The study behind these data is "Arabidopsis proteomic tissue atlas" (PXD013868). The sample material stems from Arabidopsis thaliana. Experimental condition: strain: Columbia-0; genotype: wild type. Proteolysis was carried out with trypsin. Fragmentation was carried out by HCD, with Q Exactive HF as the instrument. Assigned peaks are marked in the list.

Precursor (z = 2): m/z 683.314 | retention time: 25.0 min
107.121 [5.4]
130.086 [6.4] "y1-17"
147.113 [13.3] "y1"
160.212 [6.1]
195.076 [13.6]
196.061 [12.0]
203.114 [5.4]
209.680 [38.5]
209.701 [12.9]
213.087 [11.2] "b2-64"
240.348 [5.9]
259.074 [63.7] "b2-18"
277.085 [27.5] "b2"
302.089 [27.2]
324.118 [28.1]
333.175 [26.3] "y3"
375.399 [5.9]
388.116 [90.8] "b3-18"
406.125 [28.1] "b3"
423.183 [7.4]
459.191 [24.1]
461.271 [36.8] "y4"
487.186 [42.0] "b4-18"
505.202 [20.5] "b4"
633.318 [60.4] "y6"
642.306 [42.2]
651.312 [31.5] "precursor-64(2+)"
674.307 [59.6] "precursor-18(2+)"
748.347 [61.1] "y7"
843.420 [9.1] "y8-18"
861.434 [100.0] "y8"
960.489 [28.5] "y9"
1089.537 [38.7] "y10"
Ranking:
1. EM(ox)EVLDGDKGEK (high, 99%)
PTMs: oxidation on M2
Intensity explained: 76%
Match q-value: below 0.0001